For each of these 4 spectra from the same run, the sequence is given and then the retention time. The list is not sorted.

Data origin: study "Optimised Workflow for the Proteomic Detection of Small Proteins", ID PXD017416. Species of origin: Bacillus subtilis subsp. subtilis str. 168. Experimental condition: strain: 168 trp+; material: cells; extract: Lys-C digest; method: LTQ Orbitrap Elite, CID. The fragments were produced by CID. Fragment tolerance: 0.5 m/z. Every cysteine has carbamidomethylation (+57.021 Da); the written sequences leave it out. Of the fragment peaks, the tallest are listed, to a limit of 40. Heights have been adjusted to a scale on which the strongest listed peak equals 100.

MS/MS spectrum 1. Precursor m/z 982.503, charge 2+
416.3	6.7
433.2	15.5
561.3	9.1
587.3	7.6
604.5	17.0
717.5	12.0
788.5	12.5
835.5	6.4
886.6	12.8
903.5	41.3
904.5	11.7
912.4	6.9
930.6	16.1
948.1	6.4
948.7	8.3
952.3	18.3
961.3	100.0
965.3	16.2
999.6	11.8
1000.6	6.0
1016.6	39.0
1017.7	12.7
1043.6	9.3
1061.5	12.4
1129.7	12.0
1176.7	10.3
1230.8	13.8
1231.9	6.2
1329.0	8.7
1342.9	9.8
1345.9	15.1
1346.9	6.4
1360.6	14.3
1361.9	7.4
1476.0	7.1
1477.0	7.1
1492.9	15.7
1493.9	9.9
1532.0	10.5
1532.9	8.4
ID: AVDSVFDTILDALK[Carbamyl]NGDK 90%
Fragment annotation:
416.3	6.7 y4-NH3
433.2	15.5 y4
561.3	9.1 unknown
587.3	7.6 y5-NH3
604.5	17.0 y5
717.5	12.0 y6
788.5	12.5 y7
835.5	6.4 b8
886.6	12.8 y8-NH3
903.5	41.3 y8
904.5	11.7 y8 iso1
912.4	6.9 unknown
930.6	16.1 b9-H2O
948.1	6.4 unknown
948.7	8.3 unknown
952.3	18.3 unknown
961.3	100.0 unknown
965.3	16.2 unknown
999.6	11.8 y9-NH3
1000.6	6.0 y9-NH3 iso1
1016.6	39.0 y9
1017.7	12.7 y9 iso1
1043.6	9.3 b10-H2O
1061.5	12.4 b10
1129.7	12.0 y10
1176.7	10.3 b11
1230.8	13.8 y11
1231.9	6.2 y11 iso1
1329.0	8.7 unknown
1342.9	9.8 b13-H2O
1345.9	15.1 y12
1346.9	6.4 y12 iso1
1360.6	14.3 b13
1361.9	7.4 unknown
1476.0	7.1 y13-NH3
1477.0	7.1 y13-NH3 iso1
1492.9	15.7 y13
1493.9	9.9 y13 iso1
1532.0	10.5 b14
1532.9	8.4 b14 iso1
Elution time: 154.2 minutes

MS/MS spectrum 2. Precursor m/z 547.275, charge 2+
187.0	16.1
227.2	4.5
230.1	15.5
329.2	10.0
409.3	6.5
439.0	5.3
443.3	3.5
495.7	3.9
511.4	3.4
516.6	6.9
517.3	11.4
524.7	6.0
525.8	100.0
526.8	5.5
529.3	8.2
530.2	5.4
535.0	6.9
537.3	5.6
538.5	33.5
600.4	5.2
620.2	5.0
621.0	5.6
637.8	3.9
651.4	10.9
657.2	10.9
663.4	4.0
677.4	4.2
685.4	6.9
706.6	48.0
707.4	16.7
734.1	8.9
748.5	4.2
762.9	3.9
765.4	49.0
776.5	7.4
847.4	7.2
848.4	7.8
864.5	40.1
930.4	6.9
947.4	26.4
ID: [Carbamyl]-WVNNQYVK 90%
Fragment annotation:
187.0	16.1 unknown
227.2	4.5 unknown
230.1	15.5 b1
329.2	10.0 b2
409.3	6.5 y3
439.0	5.3 unknown
443.3	3.5 b3
495.7	3.9 unknown
511.4	3.4 unknown
516.6	6.9 unknown
517.3	11.4 unknown
524.7	6.0 unknown
525.8	100.0 unknown
526.8	5.5 unknown
529.3	8.2 a4
530.2	5.4 unknown
535.0	6.9 unknown
537.3	5.6 y4
538.5	33.5 parent-H2O++
600.4	5.2 unknown
620.2	5.0 unknown
621.0	5.6 unknown
637.8	3.9 unknown
651.4	10.9 y5
657.2	10.9 unknown
663.4	4.0 unknown
677.4	4.2 unknown
685.4	6.9 b5
706.6	48.0 unknown
707.4	16.7 unknown
734.1	8.9 unknown
748.5	4.2 unknown
762.9	3.9 unknown
765.4	49.0 y6
776.5	7.4 unknown
847.4	7.2 y7-NH3
848.4	7.8 b6
864.5	40.1 y7
930.4	6.9 b7-NH3
947.4	26.4 b7
Elution time: 79.4 minutes

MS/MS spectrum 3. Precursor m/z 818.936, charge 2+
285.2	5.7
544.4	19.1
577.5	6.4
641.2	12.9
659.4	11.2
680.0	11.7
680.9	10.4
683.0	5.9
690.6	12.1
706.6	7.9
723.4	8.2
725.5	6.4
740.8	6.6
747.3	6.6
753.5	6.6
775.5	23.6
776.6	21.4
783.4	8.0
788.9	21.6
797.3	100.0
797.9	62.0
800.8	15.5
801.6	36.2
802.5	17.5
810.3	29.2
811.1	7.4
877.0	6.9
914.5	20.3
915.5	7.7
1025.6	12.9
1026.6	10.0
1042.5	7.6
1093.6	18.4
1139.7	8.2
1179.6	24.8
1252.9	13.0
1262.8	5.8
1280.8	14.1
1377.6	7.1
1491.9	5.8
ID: [Carbamyl]-TLVTHQTGPDGQVIK 85%
Fragment annotation:
285.2	5.7 unknown
544.4	19.1 y5
577.5	6.4 b5-H2O
641.2	12.9 y12++
659.4	11.2 y6
680.0	11.7 unknown
680.9	10.4 unknown
683.0	5.9 unknown
690.6	12.1 y13++
706.6	7.9 b6-NH3
723.4	8.2 b6
725.5	6.4 unknown
740.8	6.6 unknown
747.3	6.6 y14++
753.5	6.6 unknown
775.5	23.6 unknown
776.6	21.4 unknown
783.4	8.0 unknown
788.9	21.6 unknown
797.3	100.0 unknown
797.9	62.0 unknown
800.8	15.5 unknown
801.6	36.2 unknown
802.5	17.5 unknown
810.3	29.2 parent-H2O++
811.1	7.4 unknown
877.0	6.9 unknown
914.5	20.3 y9
915.5	7.7 y9 iso1
1025.6	12.9 y10-NH3
1026.6	10.0 y10-NH3 iso1
1042.5	7.6 y10
1093.6	18.4 b10
1139.7	8.2 unknown
1179.6	24.8 y11
1252.9	13.0 unknown
1262.8	5.8 y12-H2O
1280.8	14.1 y12
1377.6	7.1 b13
1491.9	5.8 unknown
Elution time: 62.5 minutes

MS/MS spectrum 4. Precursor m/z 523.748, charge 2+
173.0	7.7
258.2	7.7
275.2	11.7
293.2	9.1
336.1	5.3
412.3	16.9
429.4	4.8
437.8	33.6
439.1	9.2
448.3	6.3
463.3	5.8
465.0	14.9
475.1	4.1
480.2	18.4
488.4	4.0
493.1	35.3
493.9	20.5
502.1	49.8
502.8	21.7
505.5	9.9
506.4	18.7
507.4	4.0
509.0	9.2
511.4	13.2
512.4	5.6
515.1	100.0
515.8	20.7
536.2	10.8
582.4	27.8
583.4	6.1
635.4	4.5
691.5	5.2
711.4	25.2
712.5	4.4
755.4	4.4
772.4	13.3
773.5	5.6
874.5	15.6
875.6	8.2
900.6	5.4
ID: [Carbamyl]-EYEAVHQK 90%
Fragment annotation:
173.0	7.7 b1
258.2	7.7 y2-NH3
275.2	11.7 y2
293.2	9.1 unknown
336.1	5.3 b2
412.3	16.9 y3
429.4	4.8 unknown
437.8	33.6 y7++
439.1	9.2 unknown
448.3	6.3 unknown
463.3	5.8 unknown
465.0	14.9 b3
475.1	4.1 unknown
480.2	18.4 unknown
488.4	4.0 unknown
493.1	35.3 unknown
493.9	20.5 unknown
502.1	49.8 unknown
502.8	21.7 unknown
505.5	9.9 unknown
506.4	18.7 unknown
507.4	4.0 unknown
509.0	9.2 unknown
511.4	13.2 y4
512.4	5.6 y4 iso1
515.1	100.0 parent-H2O++
515.8	20.7 unknown
536.2	10.8 b4
582.4	27.8 y5
583.4	6.1 y5 iso1
635.4	4.5 b5
691.5	5.2 unknown
711.4	25.2 y6
712.5	4.4 y6 iso1
755.4	4.4 unknown
772.4	13.3 b6
773.5	5.6 b6 iso1
874.5	15.6 y7
875.6	8.2 y7 iso1
900.6	5.4 b7
Elution time: 23.0 minutes